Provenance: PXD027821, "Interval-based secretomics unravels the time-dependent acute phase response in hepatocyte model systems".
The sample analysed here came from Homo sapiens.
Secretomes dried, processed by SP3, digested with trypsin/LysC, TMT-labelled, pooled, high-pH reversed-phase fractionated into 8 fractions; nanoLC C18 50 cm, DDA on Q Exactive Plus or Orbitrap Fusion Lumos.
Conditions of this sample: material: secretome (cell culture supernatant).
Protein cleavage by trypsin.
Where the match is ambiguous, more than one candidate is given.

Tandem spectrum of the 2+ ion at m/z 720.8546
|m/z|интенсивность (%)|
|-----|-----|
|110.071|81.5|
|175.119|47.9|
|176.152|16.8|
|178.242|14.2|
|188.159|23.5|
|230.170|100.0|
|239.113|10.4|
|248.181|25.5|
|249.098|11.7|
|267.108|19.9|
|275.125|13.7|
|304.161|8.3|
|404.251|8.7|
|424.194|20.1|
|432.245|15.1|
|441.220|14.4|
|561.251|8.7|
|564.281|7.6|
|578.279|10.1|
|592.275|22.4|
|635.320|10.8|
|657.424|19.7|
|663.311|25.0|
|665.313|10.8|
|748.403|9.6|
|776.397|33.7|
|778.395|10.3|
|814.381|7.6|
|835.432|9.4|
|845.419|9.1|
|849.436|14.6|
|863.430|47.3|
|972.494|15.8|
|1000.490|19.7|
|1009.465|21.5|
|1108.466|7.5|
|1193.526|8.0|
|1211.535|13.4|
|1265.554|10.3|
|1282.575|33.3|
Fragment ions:
175.12 y1
304.16 y2
441.22 y3
578.28 y4
665.31 y5
778.40 y6
849.44 y7
1009.47 y8
432.25 b1
592.28 b2
663.31 b3
776.40 b4
863.43 b5
1000.49 b6
424.19 y3-NH3
561.25 y4-NH3
845.42 b5-H2O
404.25 a1
564.28 a2
635.32 a3
748.40 a4
835.43 a5
972.49 a6
239.11 internal-HE-CO
249.10 internal-HE-H2O
267.11 internal-HE
275.13 internal-HH
110.07 immonium H
230.17 cleaved tag
Assignment: (+229.16)-W(+15.99)C(+57.02)ALSHHER [probable]
PTMs: a TMT 6/10/11-plex tag on the N-terminus, oxidation on W1 and carbamidomethylation on C2; Intensity explained: 78%; Protein match: Serotransferrin (TF, P02787); Protein positions: 363-371; Taxon: Homo sapiens; Order taken from the database: none